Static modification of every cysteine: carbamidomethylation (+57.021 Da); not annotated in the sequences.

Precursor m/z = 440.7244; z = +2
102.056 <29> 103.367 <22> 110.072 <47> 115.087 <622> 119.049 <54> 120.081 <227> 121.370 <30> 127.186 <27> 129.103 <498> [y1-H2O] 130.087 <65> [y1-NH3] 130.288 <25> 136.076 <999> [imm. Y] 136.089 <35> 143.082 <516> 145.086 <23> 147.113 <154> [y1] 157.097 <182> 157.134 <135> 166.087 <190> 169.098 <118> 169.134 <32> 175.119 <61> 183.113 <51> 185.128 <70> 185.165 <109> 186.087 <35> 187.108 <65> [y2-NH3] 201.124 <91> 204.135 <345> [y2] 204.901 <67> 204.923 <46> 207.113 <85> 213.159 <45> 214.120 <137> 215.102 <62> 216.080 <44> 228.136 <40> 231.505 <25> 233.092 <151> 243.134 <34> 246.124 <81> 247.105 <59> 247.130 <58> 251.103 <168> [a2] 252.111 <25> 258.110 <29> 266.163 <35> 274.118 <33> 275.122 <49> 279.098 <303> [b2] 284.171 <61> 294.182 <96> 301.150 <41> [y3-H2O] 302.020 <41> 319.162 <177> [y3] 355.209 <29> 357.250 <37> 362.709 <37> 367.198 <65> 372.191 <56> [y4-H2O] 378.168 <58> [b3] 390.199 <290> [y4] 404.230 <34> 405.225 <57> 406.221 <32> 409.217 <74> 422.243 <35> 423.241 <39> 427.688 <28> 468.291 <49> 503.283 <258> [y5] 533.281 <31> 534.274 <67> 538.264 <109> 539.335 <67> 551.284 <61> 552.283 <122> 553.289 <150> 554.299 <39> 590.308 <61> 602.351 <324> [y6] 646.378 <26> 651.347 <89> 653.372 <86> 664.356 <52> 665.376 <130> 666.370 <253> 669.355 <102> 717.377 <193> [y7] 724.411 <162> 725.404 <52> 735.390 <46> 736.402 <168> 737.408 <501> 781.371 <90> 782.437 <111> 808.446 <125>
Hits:
  YDVIADGK | high, 99%
Modified residues: none | Monoisotopic mass: 879.4338 Da | Intensity explained: 36% | Source protein: Titin (TTN, Q8WZ42) | Residues: 13524-13531

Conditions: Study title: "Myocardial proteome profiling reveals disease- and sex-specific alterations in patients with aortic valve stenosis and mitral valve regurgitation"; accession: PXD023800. Sample source (organism): Homo sapiens. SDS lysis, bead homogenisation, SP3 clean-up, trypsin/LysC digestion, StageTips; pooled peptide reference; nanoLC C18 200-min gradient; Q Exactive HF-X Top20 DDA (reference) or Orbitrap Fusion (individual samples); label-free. The sample: run type: pooled QC; method: Q Exactive HF-X, label-free data-dependent acquisition, unfractionated. The peptides come from proteins digested with trypsin. Note that fragmentation was by HCD.